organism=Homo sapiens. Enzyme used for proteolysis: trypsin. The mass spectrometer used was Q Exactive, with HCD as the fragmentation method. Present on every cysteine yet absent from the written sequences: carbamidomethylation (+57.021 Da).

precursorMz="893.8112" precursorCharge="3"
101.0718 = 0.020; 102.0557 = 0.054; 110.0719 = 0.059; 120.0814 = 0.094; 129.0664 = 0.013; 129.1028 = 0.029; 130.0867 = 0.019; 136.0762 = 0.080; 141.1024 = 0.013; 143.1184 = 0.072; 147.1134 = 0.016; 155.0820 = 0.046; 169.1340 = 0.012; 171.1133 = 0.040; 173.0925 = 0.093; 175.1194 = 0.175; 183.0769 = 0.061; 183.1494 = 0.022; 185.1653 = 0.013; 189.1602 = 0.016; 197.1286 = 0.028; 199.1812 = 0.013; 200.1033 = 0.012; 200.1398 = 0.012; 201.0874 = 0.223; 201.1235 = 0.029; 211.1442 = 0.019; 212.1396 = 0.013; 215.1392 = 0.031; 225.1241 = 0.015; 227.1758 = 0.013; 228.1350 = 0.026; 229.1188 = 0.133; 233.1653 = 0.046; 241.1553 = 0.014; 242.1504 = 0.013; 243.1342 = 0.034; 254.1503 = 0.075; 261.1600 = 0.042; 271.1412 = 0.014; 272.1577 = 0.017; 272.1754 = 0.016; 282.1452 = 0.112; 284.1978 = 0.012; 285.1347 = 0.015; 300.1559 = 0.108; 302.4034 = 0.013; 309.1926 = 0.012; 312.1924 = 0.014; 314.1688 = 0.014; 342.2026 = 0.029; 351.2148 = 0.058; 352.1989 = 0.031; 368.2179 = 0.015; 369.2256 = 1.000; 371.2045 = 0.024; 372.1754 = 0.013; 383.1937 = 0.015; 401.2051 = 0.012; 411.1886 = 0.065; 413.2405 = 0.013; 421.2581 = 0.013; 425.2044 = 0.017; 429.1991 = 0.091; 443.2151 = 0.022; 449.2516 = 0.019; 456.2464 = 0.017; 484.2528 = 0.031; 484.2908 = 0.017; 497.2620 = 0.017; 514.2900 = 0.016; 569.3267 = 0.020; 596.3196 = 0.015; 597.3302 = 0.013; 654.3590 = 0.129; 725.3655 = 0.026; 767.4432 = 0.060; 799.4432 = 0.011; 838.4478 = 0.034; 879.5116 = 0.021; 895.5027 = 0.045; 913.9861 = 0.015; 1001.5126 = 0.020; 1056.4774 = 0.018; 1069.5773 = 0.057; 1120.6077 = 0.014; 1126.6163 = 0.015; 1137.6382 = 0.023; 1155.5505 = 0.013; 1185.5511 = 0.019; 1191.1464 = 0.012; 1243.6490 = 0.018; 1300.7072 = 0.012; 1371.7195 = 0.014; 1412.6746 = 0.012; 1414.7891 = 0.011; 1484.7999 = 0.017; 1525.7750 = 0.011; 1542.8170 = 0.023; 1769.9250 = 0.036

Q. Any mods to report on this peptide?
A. Reportable modification: yes; a diglycine remnant of ubiquitin on K14.

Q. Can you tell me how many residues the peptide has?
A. Number of residues: 22.

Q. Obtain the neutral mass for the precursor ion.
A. First m/z − 1.00728, then × 3: 2678.412 Da.

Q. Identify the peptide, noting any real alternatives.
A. EAVELPLTHFELYK(gg)QIGIDPPR
Posterior probability: 99%

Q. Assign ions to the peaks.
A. 101.07 = immonium Q; 102.06 = a1+; 110.07 = immonium H; 120.08 = immonium F; 136.08 = immonium Y; 143.12 = int AV-CO; 171.11 = int AV; 173.09 = a2+; 175.12 = y1+; 183.08 = b2-H2O+; 183.15 = int LP-CO; 197.13 = int LT-H2O; 201.09 = b2+; 201.12 = int VE-CO; 211.14 = int LP; 215.14 = int LT; 225.12 = int EL-H2O; 229.12 = int VE; 242.15 = int QI; 243.13 = int EL; 272.16 = a3+; 272.18 = y2+; 282.15 = b3-H2O+; 284.20 = int IGI; 285.13 = int HF; 300.16 = b3+; 312.19 = int PLT; 342.20 = int VEL; 351.21 = y3-H2O+; 352.20 = y3-NH3+; 369.23 = y3+; 371.20 = int K(gg)Q; 383.19 = int GIDP; 401.21 = a4+; 411.19 = b4-H2O+; 413.24 = int AVEL; 429.20 = b4+; 449.25 = int PLTH; 484.25 = y4+; 484.29 = int K(gg)QI; 569.33 = y9++; 596.32 = int PLTHF; 654.36 = y6+; 725.37 = int PLTHFE; 767.44 = y7+; 895.50 = y8+; 913.99 = y14++; 1069.58 = y17++; 1120.61 = y9-NH3+; 1137.64 = y9+; 1300.71 = y10+

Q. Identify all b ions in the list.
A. b2, b3 and b4.

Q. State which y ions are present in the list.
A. y1, y2, y3, y4, y6, y7, y8, y9, y10, y14 and y17.